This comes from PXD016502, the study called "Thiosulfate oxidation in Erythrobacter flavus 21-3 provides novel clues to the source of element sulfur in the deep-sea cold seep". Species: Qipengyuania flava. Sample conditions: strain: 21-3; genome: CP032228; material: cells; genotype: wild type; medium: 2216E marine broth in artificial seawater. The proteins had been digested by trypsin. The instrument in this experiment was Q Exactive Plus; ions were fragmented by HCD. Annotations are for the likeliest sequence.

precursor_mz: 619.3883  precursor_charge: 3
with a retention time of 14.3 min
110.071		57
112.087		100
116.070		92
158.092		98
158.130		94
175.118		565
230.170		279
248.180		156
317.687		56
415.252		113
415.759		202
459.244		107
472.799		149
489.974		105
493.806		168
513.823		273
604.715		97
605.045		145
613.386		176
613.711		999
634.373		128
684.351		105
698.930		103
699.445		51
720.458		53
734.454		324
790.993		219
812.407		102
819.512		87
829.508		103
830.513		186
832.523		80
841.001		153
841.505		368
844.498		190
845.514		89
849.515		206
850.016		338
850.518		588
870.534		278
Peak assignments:
- 175.118: y1
- 870.534: y8
- 513.823: y9++
- 830.513: b3
- 415.759: b3++
- 493.806: b4++
- 698.930: b8++
- 734.454: b9++
- 790.993: b10++
- 158.092: y1-NH3
- 832.523: b11-H2O++
- 613.386: precursor-H2O+++
- 613.711: precursor-NH3+++
- 112.087: imm R-NH3
- 230.170: intact tag
Best hit: [TMT6plex]-QK[TMT6plex]DRPTVLALTR (confidence 98%)
Modified residues: a TMT 6/10/11-plex tag on the N-terminus and a TMT 6/10/11-plex tag on K2
Theoretical neutral mass: 1855.1409 Da
Mass error: +1.2 ppm
Bond coverage: 6 of 11
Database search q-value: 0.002
Observed mass: 1855.143 Da
Stretches of unproven order: Q1-D3, P5-L8